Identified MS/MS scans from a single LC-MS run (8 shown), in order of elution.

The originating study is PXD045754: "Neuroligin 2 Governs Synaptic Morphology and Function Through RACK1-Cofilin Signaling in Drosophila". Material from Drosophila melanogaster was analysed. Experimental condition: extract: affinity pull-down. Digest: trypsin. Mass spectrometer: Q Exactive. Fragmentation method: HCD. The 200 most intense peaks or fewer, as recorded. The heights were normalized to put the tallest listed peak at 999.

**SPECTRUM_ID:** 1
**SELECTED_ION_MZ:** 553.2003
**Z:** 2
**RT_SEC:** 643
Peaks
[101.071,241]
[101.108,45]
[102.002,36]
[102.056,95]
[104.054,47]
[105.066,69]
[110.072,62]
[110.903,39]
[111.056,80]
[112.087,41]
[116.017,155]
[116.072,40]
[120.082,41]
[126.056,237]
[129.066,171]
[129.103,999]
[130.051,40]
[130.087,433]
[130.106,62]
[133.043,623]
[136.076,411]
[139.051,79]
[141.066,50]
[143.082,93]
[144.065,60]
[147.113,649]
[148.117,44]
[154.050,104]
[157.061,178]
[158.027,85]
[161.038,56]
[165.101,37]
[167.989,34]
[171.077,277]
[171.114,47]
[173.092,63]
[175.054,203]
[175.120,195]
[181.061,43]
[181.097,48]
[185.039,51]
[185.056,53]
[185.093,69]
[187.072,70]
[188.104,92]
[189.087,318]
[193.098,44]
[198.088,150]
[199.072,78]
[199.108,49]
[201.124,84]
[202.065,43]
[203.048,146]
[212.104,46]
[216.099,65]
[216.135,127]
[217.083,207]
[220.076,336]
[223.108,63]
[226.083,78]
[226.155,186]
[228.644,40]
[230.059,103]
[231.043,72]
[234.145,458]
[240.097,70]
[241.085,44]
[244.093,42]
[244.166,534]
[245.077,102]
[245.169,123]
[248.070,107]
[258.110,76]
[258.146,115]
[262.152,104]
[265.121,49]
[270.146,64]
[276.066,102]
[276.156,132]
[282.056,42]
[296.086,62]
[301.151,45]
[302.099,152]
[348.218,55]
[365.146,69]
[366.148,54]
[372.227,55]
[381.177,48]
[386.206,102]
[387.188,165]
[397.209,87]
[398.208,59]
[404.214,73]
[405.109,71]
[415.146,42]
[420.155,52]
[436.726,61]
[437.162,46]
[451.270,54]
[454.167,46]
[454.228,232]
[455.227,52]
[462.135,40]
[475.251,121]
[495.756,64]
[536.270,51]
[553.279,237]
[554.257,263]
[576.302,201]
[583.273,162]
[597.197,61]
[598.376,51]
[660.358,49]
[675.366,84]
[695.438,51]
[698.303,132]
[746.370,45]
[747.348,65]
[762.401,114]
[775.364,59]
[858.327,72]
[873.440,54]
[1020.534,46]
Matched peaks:
y(1) +K	147.113
y(2) +S	234.145
y(3) +Y	397.209
y(4) +G	454.228
y(5) +E	583.273
y(6) +D	698.303
y(7) +C(cam)	858.327
b(2) +C(cam)S	248.070
y(1)-H2O	129.103
y(1)-NH3	130.087
y(2)-H2O	216.135
b(2)-H2O	230.059
a(1)	133.043
a(2)	220.076
int DEG	302.099
int C(cam)DE	405.109
immonium K	101.108
immonium E	102.056
immonium Y	136.076
y(1)-H2O isotope	130.106
y(1) isotope	148.117
y(4) isotope	455.227
Suggested sequence: C(cam)SC(cam)DEGYSK
Confidence: secure, 99%
Matched intensity: 37%

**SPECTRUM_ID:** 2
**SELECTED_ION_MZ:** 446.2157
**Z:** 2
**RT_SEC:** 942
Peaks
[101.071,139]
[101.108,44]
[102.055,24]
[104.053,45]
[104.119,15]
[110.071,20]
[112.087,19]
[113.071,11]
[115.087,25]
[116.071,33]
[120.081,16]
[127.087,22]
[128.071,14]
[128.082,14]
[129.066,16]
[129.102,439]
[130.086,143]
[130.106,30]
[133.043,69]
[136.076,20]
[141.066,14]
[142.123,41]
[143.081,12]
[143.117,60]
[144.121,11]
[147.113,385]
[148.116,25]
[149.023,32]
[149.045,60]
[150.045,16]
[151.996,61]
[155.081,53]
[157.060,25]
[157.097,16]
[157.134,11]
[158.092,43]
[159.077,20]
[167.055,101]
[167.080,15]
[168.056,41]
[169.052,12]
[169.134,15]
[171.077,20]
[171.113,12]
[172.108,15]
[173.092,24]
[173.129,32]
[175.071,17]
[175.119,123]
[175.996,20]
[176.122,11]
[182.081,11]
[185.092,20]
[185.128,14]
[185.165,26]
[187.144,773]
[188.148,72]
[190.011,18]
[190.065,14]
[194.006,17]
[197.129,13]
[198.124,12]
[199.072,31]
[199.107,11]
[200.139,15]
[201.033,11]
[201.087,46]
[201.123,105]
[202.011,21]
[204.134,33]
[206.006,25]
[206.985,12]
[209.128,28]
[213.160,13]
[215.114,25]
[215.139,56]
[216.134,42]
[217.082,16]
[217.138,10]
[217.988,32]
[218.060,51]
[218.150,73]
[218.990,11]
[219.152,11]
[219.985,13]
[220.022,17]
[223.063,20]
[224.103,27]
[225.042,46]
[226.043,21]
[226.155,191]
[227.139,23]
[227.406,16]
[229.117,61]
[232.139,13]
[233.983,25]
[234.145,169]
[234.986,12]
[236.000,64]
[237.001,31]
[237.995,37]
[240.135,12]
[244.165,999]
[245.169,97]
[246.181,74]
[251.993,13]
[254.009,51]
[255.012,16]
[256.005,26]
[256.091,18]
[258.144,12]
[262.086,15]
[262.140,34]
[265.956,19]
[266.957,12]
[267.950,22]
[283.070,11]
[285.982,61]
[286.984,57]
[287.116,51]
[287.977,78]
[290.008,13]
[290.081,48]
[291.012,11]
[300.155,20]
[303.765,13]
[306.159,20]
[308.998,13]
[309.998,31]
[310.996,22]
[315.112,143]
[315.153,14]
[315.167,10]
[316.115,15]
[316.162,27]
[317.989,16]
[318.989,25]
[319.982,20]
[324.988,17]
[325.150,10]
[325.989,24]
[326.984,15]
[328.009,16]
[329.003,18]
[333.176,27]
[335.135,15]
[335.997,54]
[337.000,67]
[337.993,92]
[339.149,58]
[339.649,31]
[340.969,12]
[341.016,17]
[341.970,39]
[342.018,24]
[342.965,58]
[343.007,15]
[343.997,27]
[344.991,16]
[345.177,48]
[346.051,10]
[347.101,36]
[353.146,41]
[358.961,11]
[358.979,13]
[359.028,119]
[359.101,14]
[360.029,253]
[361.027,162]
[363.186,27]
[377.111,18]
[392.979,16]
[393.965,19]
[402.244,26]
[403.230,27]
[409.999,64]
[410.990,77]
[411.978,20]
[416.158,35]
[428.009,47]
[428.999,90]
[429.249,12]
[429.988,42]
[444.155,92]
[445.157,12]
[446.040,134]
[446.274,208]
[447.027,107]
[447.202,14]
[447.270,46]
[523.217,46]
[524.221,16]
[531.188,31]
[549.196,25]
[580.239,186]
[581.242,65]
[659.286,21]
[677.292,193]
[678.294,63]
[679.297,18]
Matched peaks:
y(1) +K	147.113
y(2) +S	234.145
y(3) +E	363.186
y(4) +C(cam)	523.217
y(5) +G	580.239
y(6) +P	677.292
y(6)^2	339.149
b(2) +TL	215.139
y(1)-H2O	129.102
y(1)-NH3	130.086
y(2)-H2O	216.134
y(3)-H2O	345.177
y(6)-H2O	659.286
b(2)-H2O	197.129
a(2)	187.144
int PGC(cam)	315.112
int GC(cam)E	347.101
int C(cam)ES-H2O	359.101
int C(cam)ES	377.111
int PGC(cam)E	444.155
int PGC(cam)ES	531.188
immonium K	101.108
immonium E	102.055
immonium C(cam)	133.043
y(1)-H2O isotope	130.106
y(1) isotope	148.116
a(2) isotope	188.148
y(2)-H2O isotope	217.138
int PGC(cam) isotope	316.115
y(6)^2 isotope	339.649
int PGC(cam)E isotope	445.157
y(4) isotope	524.221
y(5) isotope	581.242
y(6) isotope	678.294
y(6) 2nd isotope	679.297
Suggested sequence: TLPGC(cam)ESK
Confidence: secure, 99%
Matched intensity: 33%

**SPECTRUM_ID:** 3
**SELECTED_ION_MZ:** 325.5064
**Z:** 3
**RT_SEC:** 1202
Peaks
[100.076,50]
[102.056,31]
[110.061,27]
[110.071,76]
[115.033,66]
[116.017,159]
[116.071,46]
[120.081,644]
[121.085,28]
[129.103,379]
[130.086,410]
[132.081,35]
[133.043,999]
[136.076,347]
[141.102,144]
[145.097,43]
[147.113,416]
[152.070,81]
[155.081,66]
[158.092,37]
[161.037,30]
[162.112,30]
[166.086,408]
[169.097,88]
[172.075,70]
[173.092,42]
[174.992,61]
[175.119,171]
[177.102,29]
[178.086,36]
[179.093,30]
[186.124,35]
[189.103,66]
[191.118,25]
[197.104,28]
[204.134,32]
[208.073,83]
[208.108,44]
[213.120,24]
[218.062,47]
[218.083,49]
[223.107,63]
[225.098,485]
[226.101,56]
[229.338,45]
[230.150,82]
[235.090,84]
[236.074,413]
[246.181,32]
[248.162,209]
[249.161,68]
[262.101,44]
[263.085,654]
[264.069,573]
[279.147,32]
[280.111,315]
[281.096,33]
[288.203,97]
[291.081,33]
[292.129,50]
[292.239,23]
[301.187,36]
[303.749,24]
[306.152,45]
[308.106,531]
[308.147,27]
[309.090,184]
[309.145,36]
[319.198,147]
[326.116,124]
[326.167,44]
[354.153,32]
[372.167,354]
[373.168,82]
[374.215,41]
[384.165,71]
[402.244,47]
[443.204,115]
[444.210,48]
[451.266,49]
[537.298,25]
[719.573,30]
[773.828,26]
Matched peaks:
y(1) +K	147.113
y(2) +T	248.162
y(3) +A	319.198
b(2) +SH	225.098
b(3) +F	372.167
b(4) +A	443.204
y(1)-H2O	129.103
y(1)-NH3	130.086
y(2)-H2O	230.150
y(2)-NH3^2	116.071
y(3)-H2O	301.187
b(3)-H2O	354.153
a(2)	197.104
immonium H	110.071
immonium F	120.081
immonium F isotope	121.085
b(2) isotope	226.101
b(3) isotope	373.168
b(4) isotope	444.210
Suggested sequence: SHFANVATK
Confidence: secure, 99%
Matched intensity: 33%

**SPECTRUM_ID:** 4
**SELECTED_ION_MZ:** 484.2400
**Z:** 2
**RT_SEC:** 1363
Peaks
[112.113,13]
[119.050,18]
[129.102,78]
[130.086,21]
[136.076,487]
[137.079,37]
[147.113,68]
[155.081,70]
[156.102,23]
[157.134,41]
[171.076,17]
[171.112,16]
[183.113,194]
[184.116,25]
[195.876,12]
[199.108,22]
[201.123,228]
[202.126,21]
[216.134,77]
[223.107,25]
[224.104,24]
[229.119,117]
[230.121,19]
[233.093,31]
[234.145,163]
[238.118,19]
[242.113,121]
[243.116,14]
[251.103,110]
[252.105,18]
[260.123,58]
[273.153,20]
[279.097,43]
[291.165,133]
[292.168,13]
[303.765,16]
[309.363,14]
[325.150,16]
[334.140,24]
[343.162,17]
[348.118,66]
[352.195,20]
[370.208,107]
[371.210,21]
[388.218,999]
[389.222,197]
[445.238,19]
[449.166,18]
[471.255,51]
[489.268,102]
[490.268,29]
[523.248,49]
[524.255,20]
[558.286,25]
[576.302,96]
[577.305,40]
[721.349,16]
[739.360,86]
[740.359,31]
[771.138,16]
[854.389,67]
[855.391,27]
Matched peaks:
y(1) +K	147.113
y(2) +S	234.145
y(3) +G	291.165
y(4) +P	388.218
y(5) +T	489.268
y(6) +S	576.302
y(7) +Y	739.360
y(8) +D	854.389
b(2) +LD	229.119
y(1)-H2O	129.102
y(1)-NH3	130.086
y(2)-H2O	216.134
y(3)-H2O	273.153
y(4)-H2O	370.208
y(5)-H2O	471.255
y(6)-H2O	558.286
y(7)-H2O	721.349
a(2)	201.123
int PG	155.081
int TP-CO	171.112
int TP	199.108
int YS-CO	223.107
int PGS-H2O	224.104
int YS-H2O	233.093
int PGS	242.113
int YS	251.103
int DY	279.097
int STPG	343.162
immonium Y	136.076
immonium Y isotope	137.079
a(2) isotope	202.126
b(2) isotope	230.121
int PGS isotope	243.116
int YS isotope	252.105
y(3) isotope	292.168
y(4)-H2O isotope	371.210
y(4) isotope	389.222
y(5) isotope	490.268
y(6) isotope	577.305
y(7) isotope	740.359
y(8) isotope	855.391
Suggested sequence: LDYSTPGSK
Confidence: secure, 99%
Matched intensity: 85%

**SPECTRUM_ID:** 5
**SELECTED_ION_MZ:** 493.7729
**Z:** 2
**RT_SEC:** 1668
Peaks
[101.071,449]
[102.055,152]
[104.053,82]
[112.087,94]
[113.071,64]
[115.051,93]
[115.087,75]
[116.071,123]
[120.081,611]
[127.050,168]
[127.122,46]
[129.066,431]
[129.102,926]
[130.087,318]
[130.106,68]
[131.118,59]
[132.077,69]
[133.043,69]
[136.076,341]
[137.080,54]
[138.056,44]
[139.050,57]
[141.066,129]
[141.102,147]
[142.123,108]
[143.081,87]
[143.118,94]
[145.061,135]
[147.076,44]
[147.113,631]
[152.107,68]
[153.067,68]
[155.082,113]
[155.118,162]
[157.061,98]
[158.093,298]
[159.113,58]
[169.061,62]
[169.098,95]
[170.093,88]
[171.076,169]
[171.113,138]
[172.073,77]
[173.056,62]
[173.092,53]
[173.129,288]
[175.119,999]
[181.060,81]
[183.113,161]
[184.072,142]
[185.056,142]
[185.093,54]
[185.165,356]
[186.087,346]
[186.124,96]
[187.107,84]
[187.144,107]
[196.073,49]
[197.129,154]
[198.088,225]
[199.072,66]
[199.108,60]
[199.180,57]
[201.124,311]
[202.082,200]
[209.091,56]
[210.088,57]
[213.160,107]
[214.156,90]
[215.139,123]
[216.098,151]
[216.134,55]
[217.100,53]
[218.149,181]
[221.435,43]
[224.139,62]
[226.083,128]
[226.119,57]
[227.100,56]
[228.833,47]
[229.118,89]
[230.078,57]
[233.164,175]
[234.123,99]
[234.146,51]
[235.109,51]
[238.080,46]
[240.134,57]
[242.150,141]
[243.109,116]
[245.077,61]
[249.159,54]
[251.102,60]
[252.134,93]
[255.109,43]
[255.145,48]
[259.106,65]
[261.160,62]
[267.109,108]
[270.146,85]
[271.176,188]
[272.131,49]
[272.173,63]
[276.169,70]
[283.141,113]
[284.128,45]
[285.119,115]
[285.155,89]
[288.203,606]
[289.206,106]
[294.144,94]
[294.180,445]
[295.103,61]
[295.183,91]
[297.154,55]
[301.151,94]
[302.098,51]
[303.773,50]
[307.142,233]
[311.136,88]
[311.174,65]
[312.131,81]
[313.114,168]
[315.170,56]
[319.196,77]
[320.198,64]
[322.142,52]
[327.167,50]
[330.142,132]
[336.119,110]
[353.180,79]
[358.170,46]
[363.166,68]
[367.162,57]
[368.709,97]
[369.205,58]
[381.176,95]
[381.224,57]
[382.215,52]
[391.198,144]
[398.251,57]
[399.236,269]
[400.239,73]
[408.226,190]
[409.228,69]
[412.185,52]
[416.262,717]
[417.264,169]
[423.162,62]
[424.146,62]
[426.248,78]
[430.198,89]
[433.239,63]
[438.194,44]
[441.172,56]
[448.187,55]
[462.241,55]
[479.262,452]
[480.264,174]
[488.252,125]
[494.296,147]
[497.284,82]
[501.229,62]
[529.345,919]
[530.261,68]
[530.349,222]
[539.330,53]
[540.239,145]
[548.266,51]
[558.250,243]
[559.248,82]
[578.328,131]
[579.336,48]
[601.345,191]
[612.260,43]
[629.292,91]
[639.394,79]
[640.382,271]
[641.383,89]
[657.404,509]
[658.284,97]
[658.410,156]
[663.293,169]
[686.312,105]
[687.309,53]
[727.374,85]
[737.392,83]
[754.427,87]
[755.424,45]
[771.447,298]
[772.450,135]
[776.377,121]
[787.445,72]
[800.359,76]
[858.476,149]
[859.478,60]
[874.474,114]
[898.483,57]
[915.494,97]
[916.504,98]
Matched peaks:
y(1) +R	175.119
y(2) +L	288.203
y(3) +Q	416.262
y(4) +L	529.345
y(5) +Q	657.404
y(6) +N	771.447
y(7) +S	858.476
y(8) +G	915.494
b(2) +AG	129.066
b(3) +S	216.098
b(4) +N	330.142
y(1)-NH3	158.093
y(2)-NH3	271.176
y(3)-H2O	398.251
y(3)-NH3	399.236
y(5)-NH3	640.382
y(6)-NH3	754.427
y(8)-NH3	898.483
b(3)-H2O	198.088
b(4)-H2O	312.131
b(4)-NH3	313.114
b(5)-NH3	441.172
a(2)	101.071
int GSN	259.106
immonium R-NH3	112.087
b(3) isotope	217.100
y(2) isotope	289.206
y(3)-NH3 isotope	400.239
y(3) isotope	417.264
y(4) isotope	530.349
y(5)-NH3 isotope	641.383
y(5) isotope	658.410
y(6)-NH3 isotope	755.424
y(6) isotope	772.450
y(7) isotope	859.478
y(8) isotope	916.504
Suggested sequence: AGSNQLQLR
Confidence: secure, 99%
Matched intensity: 32%

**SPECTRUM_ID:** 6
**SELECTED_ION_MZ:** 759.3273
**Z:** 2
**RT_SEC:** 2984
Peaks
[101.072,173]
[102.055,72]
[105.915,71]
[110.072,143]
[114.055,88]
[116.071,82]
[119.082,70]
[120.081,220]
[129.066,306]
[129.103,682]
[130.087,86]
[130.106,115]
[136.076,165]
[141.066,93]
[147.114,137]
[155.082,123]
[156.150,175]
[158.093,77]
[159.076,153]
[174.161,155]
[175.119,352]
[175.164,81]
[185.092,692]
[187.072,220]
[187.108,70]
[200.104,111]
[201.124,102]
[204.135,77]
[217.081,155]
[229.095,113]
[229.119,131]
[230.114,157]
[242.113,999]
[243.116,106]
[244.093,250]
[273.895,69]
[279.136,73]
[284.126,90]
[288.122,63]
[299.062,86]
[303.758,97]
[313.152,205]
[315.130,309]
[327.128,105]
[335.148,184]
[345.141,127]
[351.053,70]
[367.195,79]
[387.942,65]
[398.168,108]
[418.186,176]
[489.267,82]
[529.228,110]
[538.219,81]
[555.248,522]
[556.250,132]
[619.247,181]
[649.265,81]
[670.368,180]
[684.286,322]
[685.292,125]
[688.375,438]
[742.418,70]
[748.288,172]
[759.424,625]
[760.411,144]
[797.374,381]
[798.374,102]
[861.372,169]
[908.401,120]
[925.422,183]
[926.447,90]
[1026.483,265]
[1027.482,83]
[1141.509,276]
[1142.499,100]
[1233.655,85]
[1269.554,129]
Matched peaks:
y(1) +R	175.119
y(2) +C(cam)	335.148
y(4) +HM(ox)	619.247
y(5) +E	748.288
y(6) +L	861.372
b(1) +(ac)-A	114.055
b(2) +A	185.092
b(3) +G	242.113
b(4) +A	313.152
b(6) +DT	529.228
y(1)-NH3	158.093
y(3)-CH4SO	418.186
y(4)-CH4SO	555.248
y(5)-CH4SO	684.286
y(6)-CH4SO	797.374
y(8)-CH4SO	1026.483
y(9)-CH4SO	1141.509
int AGA	200.104
int GAD	244.093
int ADT	288.122
int AGAD	315.130
int DTQ-H2O	327.128
int DTQ	345.141
immonium Q	101.072
immonium E	102.055
immonium H	110.072
b(3) isotope	243.116
y(4)-CH4SO isotope	556.250
y(5)-CH4SO isotope	685.292
y(6)-CH4SO isotope	798.374
y(8)-CH4SO isotope	1027.482
Suggested sequence: (ac)-AAGADTQLEHM(ox)C(cam)R
Confidence: secure, 98%
Matched intensity: 51%

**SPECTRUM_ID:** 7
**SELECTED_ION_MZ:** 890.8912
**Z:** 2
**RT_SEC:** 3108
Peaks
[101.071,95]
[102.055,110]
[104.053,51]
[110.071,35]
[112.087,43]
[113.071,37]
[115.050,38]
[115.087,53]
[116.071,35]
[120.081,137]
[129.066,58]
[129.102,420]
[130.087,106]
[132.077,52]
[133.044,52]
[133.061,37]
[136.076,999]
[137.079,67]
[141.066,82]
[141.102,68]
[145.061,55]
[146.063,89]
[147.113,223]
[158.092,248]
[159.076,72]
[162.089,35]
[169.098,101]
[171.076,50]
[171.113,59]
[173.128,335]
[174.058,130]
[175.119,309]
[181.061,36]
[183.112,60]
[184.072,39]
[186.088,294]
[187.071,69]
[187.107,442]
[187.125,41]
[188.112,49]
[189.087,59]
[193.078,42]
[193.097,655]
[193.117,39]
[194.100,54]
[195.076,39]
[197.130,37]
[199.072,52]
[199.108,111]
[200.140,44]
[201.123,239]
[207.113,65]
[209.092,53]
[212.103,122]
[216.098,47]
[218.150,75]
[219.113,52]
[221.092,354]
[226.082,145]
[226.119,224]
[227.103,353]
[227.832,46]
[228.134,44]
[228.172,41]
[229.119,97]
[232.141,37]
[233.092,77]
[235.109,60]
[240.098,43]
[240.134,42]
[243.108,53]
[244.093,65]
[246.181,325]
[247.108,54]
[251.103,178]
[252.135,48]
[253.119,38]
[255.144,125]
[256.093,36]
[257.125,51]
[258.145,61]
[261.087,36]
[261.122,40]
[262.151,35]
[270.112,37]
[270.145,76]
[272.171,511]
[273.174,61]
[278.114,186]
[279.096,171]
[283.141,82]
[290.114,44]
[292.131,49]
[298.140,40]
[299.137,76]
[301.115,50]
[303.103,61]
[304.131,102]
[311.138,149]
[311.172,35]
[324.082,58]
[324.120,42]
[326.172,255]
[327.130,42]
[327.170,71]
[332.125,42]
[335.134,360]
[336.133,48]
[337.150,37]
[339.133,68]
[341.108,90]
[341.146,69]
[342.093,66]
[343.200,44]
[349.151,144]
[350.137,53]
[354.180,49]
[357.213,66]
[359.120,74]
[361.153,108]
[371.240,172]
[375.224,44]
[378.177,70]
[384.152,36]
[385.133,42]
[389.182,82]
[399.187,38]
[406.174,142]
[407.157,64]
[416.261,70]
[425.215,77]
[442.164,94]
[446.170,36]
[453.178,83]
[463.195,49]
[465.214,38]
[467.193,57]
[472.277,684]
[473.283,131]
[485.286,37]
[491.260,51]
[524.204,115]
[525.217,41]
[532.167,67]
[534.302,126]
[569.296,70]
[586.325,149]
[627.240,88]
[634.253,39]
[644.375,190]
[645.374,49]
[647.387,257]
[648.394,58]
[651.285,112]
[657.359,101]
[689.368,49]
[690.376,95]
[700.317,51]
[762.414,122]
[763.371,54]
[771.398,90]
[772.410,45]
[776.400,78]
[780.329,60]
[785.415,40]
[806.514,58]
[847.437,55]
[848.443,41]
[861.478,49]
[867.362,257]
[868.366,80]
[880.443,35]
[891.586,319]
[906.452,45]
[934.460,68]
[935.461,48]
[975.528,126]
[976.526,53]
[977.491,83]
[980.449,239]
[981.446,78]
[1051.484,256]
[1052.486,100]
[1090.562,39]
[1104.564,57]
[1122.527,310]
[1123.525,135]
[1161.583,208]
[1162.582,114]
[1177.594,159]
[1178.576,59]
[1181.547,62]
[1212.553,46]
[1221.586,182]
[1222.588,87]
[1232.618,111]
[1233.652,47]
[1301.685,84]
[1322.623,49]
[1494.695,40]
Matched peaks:
y(1) +K	147.113
y(2) +V	246.181
y(3) +E	375.224
y(4) +P	472.277
y(5) +N	586.325
y(6) +A	657.359
y(7) +N	771.398
y(8) +Y	934.460
y(10) +DY	1212.553
b(2) +GY	221.092
b(3) +N	335.134
b(4) +A	406.174
y(1)-H2O	129.102
y(1)-NH3	130.087
y(2)-H2O	228.172
y(3)-H2O	357.213
y(5)-NH3	569.296
a(2)	193.097
a(4)	378.177
int ANP	283.141
int PEV	326.172
int NPE	341.146
int YNA	349.151
int AYD	350.137
int YNAN	463.195
immonium E	102.055
immonium Y	136.076
immonium Y isotope	137.079
a(2) isotope	194.100
y(4) isotope	473.283
y(8) isotope	935.461
Suggested sequence: GYNAYDYYNANPEVK
Confidence: secure, 99%
Matched intensity: 28%

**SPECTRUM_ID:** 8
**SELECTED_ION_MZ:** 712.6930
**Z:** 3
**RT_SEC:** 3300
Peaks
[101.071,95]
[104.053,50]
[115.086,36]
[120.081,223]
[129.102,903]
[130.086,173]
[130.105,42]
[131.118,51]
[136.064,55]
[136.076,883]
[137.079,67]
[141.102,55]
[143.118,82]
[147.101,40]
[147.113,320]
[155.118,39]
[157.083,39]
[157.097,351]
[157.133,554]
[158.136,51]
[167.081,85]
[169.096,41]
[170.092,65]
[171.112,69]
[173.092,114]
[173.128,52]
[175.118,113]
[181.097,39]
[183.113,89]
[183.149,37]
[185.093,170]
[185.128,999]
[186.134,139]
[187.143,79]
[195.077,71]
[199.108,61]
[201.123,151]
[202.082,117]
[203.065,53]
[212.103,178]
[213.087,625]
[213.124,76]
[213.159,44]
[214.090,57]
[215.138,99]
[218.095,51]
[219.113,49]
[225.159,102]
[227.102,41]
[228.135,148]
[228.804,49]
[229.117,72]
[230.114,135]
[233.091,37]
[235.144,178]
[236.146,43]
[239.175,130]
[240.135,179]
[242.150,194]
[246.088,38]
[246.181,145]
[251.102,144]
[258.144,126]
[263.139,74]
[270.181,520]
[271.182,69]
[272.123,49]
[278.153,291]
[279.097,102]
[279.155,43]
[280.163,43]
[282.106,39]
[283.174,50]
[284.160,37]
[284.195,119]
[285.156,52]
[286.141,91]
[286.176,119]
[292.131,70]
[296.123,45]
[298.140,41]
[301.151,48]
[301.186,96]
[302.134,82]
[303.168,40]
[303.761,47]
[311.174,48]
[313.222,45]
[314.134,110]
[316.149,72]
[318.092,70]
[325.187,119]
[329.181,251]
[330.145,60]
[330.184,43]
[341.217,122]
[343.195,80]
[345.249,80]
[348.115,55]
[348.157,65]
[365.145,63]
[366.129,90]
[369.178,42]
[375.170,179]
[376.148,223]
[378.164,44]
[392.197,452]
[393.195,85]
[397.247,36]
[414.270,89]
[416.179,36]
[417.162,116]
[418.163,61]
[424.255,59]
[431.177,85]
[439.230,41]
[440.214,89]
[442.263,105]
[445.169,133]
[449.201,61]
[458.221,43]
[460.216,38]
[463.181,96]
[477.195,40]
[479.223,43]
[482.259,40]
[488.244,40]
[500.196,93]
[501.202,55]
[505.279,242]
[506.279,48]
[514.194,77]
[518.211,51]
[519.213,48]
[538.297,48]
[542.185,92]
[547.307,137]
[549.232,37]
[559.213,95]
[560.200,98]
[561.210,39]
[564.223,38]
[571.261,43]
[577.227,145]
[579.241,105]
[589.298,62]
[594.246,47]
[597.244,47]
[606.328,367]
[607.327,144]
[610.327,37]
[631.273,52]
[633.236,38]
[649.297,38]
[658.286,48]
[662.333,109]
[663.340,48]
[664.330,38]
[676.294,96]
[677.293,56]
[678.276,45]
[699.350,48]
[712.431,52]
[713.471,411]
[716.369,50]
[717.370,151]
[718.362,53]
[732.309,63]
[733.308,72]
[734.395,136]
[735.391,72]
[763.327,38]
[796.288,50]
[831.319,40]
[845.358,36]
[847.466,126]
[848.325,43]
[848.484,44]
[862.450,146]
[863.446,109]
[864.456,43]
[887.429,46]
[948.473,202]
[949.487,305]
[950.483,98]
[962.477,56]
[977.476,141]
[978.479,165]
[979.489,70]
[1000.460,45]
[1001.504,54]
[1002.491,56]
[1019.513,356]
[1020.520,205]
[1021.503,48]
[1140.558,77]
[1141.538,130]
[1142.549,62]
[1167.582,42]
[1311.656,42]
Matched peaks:
y(1) +K	147.113
y(2) +M	278.153
y(3) +N	392.197
y(4) +L	505.279
y(5) +T	606.328
y(7) +LQ	847.466
y(9) +GD	1019.513
b(2) +GV	157.097
b(3) +L	270.181
b(4) +A	341.217
b(5) +T	442.263
y(1)-NH3	130.086
y(3)-NH3	375.170
y(5)-NH3	589.298
y(6)-H2O	716.369
y(9)-H2O	1001.504
y(9)-NH3	1002.491
b(5)-H2O	424.255
a(2)	129.102
a(4)	313.222
a(5)	414.270
int VGD	272.123
int VLA	284.195
int GDL	286.141
int LAT	286.176
int TPD-H2O	296.123
int SNV	301.151
int TPD	314.134
int LQT-H2O	325.187
int TLN	329.181
int LQT	343.195
int YSN	365.145
int DYS	366.129
int PDY	376.148
int DLQT	458.221
int PDYS	463.181
int TPDY	477.195
int PDYSN	577.227
int PDYSNV	676.294
immonium Q	101.071
immonium M	104.053
immonium Y	136.076
a(2) isotope	130.105
immonium Y isotope	137.079
b(3) isotope	271.182
y(2) isotope	279.155
int TLN isotope	330.184
y(4) isotope	506.279
y(5) isotope	607.327
int PDYSNV isotope	677.293
y(9) isotope	1020.520
Suggested sequence: GVLATPDYSNVGDLQTLNMK
Confidence: secure, 99%
Matched intensity: 38%